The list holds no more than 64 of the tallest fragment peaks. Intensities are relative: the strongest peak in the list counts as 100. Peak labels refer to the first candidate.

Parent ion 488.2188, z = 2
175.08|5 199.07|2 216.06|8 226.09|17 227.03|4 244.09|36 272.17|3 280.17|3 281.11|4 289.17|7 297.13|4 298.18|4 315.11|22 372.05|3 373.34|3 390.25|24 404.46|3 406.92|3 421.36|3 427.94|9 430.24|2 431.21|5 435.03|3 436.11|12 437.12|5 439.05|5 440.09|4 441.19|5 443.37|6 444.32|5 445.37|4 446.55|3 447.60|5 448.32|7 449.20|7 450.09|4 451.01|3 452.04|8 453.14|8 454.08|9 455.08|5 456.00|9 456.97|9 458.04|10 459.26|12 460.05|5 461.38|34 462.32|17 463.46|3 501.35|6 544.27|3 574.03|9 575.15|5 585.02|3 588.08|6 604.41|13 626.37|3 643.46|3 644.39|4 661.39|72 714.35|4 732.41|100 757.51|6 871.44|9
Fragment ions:
175.08	y1
289.17	y2
604.41	y4
661.39	y5
732.41	y6
244.09	b2
315.11	b3
501.35	b5
272.17	y2-17
644.39	y5-17
714.35	y6-18
226.09	b2-18
297.13	b3-18
298.18	b3-17
216.06	a2
Sequence: NEAGEWNR
Confidence in the match: 99%
Theoretical neutral mass: 974.4206 Da
Precursor mass error: +2.5 ppm
Bond coverage: 6 of 7
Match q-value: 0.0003
Protein's organism: Mus musculus
Measured neutral mass: 974.423 Da
Order not fixed by the main ion series: N1-E2

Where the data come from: Organisms in this study: Mus musculus and Rattus norvegicus. Brain or neuron membrane fractions solubilized in CL-91, affinity-purified, run briefly on SDS-PAGE, lanes cut in two sections, in-gel trypsin digest; nanoLC C18, acetic acid/acetonitrile gradient, Orbitrap Elite (CID top10) or Q Exactive HF-X (HCD top25), positive mode. Digestion protease: trypsin. MS2 fragmentation method: CID. Low-resolution MS/MS; allow 0.5 m/z on fragment masses.